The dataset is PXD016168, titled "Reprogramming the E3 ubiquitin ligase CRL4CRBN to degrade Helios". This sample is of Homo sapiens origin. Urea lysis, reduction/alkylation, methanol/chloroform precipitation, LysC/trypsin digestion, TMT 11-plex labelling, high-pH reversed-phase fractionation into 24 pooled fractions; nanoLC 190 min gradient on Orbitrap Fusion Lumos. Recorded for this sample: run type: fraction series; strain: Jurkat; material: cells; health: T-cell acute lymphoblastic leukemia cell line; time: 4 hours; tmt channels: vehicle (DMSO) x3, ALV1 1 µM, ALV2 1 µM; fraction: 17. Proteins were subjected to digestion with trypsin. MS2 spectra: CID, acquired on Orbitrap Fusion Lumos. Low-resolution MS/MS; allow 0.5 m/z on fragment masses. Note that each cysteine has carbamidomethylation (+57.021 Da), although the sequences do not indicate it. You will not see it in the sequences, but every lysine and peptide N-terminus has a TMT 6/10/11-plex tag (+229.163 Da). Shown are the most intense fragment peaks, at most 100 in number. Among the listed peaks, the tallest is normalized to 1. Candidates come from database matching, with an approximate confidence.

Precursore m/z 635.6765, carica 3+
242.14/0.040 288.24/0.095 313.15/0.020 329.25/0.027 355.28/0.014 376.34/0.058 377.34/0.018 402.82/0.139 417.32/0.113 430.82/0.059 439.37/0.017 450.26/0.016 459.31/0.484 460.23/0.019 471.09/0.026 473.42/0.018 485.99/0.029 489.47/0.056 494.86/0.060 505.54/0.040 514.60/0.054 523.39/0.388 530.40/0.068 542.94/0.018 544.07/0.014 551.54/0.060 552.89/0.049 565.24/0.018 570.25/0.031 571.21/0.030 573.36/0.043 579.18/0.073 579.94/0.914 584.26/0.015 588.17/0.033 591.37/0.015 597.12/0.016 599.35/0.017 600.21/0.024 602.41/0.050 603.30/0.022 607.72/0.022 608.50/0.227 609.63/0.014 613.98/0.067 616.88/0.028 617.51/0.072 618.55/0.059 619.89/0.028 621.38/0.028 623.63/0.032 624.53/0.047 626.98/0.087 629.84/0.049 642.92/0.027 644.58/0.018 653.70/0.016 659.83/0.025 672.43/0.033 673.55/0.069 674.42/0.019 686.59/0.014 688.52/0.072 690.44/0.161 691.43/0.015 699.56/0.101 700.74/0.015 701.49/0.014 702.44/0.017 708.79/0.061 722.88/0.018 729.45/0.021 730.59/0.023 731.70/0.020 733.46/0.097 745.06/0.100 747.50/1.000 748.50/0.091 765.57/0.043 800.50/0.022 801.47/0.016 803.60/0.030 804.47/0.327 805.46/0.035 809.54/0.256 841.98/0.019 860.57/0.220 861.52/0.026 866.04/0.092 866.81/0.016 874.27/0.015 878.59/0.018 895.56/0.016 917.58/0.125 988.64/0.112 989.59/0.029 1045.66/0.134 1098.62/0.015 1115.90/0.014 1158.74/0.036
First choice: VSEGMALQLGCLELR
Confidence: almost certain
Modified residues: only the fixed ones
Elemental formula: C78[13C]4H142N21[15N]O25S2
Theoretical neutral mass: 1904.0062 Da
Error: +0.7 ppm
Intensity explained: 73%
Bonds covered: 12 of 14
Taxon: Homo sapiens
Precursor neutral mass: 1904.008 Da
Fragment ions: y6 (747.50), b9²⁺ (579.94), b7²⁺ (459.31), b8²⁺ (523.39), b6 (804.47), b13²⁺ (809.54), b10²⁺ (608.50), y7 (860.57), y5 (690.44), b6²⁺ (402.82), b8 (1045.66), b7 (917.58), y3 (417.32), y8 (988.64), b12²⁺ (745.06), b5 (733.46), y2 (288.24), b14²⁺ (866.04), y6 M+1 (748.50), b11²⁺ (688.52), y4 (530.40), y8²⁺ (494.86), y9²⁺ (551.54), y7²⁺ (430.82), b4 (602.41), b9 (1158.74), b6 M+1 (805.46), y8 M+1 (989.59), b1 (329.25), y7 M+1 (861.52), b4 M+1 (603.30), y6-H2O (729.45), y5 M+1 (691.43)